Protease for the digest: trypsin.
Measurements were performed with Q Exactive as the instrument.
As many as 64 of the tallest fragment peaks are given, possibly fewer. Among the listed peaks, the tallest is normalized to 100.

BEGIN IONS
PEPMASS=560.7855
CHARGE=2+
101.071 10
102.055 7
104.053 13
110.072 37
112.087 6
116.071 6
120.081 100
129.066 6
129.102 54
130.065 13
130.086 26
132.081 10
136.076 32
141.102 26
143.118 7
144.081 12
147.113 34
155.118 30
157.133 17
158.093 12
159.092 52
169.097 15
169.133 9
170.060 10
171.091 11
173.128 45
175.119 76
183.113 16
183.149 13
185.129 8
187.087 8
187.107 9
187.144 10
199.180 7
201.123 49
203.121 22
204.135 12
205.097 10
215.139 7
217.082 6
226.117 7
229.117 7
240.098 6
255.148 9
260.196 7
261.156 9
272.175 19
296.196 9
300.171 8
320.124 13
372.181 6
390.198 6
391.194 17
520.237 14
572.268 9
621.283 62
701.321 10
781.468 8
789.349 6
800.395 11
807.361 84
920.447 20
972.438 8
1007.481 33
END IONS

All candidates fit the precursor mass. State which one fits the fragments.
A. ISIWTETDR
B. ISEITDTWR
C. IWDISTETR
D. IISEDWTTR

A, that is, ISIWTETDR.

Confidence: almost certain, 99%
Fragment assignments:
- y1, 175.119
- y3, 391.194
- y4, 520.237
- y5, 621.283
- y6, 807.361
- y7, 920.447
- y8, 1007.481
- b2, 201.123
- y1-NH3, 158.093
- y6-H2O, 789.349
- b2-H2O, 183.113
- b3-H2O, 296.196
- a2, 173.128
- imm E, 102.055
- imm R-NH3, 112.087
- imm W, 159.092